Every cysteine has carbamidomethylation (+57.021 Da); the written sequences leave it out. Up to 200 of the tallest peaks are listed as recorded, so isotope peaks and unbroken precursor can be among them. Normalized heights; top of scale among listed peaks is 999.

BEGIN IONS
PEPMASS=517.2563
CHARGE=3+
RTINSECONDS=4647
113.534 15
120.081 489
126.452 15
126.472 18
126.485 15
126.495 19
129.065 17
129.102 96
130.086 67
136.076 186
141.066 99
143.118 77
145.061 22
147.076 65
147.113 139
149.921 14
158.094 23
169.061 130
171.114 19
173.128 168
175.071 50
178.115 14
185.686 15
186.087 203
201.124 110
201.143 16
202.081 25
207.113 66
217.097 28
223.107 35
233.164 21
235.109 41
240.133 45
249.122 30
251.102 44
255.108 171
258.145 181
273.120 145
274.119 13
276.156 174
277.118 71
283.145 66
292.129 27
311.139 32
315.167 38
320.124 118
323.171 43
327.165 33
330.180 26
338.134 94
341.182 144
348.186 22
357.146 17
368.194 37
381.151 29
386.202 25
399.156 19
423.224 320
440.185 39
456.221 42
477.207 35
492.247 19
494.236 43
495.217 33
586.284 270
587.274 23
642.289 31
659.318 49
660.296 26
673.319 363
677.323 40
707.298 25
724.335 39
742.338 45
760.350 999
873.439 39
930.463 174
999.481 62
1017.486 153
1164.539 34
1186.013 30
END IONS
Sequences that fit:
#1 ANSLFSGLSSYFEK (firm)
Calculated mass: 1548.7460 Da | Precursor error: +0.7 ppm | Intensity explained: 86% | Bond coverage: 12 of 13 | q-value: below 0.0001 | Organism: Sordaria macrospora | Measured neutral mass: 1548.747 Da | Order taken from the database: A1-N2
Fragment matches: 120.081 is immonium F, 129.102 is y1-H2O, 130.086 is y1-NH3, 136.076 is immonium Y, 143.118 is internal GL-CO, 145.061 is internal SG, 147.076 is internal SS-CO, 147.113 is y1, 158.094 is a2, 169.061 is b2-NH3, 171.114 is internal GL, 173.128 is internal SL-CO, 175.071 is internal SS, 186.087 is b2, 201.124 is internal SL, 202.081 is internal NS, 207.113 is internal FS-CO, 217.097 is internal FS-H2O, 223.107 is internal SY-CO, 235.109 is internal FS, 249.122 is internal FE-CO, 251.102 is internal SY, 255.108 is b3-H2O, 258.145 is y2-H2O, 273.120 is b3, 274.119 is internal FSG-H2O, 276.156 is y2, 277.118 is internal FE, 283.145 is internal YF-CO, 292.129 is internal FSG, 311.139 is internal YF, 315.167 is internal NSL, 320.124 is internal SSY-H2O, 338.134 is internal SSY, 368.194 is b4-H2O, 386.202 is b4, 423.224 is y3, 440.185 is internal YFE, 586.284 is y4, 659.318 is b7-H2O, 660.296 is b7-NH3, 673.319 is y5, 677.323 is b7, 742.338 is y6-H2O, 760.350 is y6, 873.439 is y7, 930.463 is y8, 999.481 is y9-H2O, 1017.486 is y9, 1164.539 is y10

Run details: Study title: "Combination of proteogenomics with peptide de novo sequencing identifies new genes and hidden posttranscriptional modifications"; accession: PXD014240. In terms of species, the sample is from Sordaria macrospora. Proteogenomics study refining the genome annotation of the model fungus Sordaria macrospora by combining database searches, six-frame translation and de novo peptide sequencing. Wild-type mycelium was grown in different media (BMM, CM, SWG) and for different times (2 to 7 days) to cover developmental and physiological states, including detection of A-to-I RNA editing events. Sample details: strain: R19027 (wild type); genotype: wild type; genome: PRJNA391581; material: mycelium; time: 7 days; medium: BMM liquid medium; method: trypsin digestion, pH 8. Proteins were digested with trypsin.